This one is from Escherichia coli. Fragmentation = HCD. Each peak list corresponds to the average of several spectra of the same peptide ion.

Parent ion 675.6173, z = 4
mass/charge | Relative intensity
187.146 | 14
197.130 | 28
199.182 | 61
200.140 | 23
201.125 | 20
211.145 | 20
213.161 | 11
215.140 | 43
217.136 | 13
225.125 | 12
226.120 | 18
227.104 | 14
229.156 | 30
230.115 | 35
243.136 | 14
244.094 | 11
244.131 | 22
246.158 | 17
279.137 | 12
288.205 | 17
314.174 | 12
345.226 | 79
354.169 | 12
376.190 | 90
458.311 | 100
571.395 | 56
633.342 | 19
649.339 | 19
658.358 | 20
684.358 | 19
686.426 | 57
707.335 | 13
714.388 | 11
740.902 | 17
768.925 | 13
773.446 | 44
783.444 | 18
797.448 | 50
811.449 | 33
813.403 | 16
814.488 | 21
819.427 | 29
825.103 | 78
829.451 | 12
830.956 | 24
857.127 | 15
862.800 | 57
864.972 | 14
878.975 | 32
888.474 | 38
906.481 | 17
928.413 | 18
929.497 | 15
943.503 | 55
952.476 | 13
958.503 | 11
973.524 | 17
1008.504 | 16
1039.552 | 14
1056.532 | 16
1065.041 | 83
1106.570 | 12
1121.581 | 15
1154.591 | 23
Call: ILNREQGLDDGRIIYEQDLIVAR (0.99)
Modifications: none; Calculated mass: 2698.4402 Da; Protein: ATP-binding protein Uup (uup, P43672); Residues whose order the peaks leave open: N3-Q6, G11-R12, A22-R23
Peak assignments:
246.158 y2+
345.226 y3+
458.311 y4+
571.395 y5+
686.426 y6+
814.488 y7+
773.446 y13++
830.956 y14++
888.474 y15++
973.524 y17++
825.103 y21+++
862.800 y22+++
811.449 b7+
1039.552 b9+
1154.591 b10+
684.358 b12++
740.902 b13++
797.448 b14++
878.975 b15++
1065.041 b18++
1121.581 b19++
1056.532 b18-NH3++
199.182 a2+
783.444 a7+
213.161 int. IV
244.094 int. QD